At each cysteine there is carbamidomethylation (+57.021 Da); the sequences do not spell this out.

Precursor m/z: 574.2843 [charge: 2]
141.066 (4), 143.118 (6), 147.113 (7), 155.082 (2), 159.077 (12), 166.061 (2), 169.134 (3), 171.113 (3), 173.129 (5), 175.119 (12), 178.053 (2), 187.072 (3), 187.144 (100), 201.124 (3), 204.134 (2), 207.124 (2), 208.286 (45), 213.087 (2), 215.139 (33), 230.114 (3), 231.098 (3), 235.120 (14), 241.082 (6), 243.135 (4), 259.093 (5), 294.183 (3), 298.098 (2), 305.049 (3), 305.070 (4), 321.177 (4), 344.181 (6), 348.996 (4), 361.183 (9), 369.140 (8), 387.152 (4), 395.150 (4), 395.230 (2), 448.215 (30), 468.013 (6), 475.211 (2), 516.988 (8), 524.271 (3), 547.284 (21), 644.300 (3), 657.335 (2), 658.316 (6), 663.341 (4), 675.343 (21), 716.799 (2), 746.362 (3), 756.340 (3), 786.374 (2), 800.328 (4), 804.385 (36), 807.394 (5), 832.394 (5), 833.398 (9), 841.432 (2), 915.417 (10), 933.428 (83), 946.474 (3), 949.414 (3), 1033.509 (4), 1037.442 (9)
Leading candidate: TLEEQVSGER
Confidence in the match: very high
Other candidates: none close
Mods: none | Mass error: +2.1 ppm | Share of listed intensity explained: 66% | Cleavages seen: 7 of 9 | Protein match: Amyloid beta precursor like protein 1 (Aplp1, Q03157) | Organism: Mus musculus
Assigned peaks: {"187.144": "a2", "933.428": "y8", "804.385": "y7", "215.139": "b2", "448.215": "y4", "547.284": "y5", "675.343": "y6", "175.119": "y1", "159.077": "int. GE-CO", "915.417": "y8-H2O", "361.183": "y3", "369.140": "int. EEQ-H2O", "344.181": "b3", "658.316": "y6-NH3", "241.082": "int. EE-H2O", "259.093": "int. EE", "387.152": "int. EEQ", "243.135": "int. LE", "187.072": "int. GE", "231.098": "int. EE-CO", "786.374": "y7-H2O", "657.335": "y6-H2O"}

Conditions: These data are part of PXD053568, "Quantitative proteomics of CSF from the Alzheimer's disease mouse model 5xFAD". Source organism: Mus musculus. The peptides result from digestion with trypsin. Acquisition: HCD on Q Exactive HF.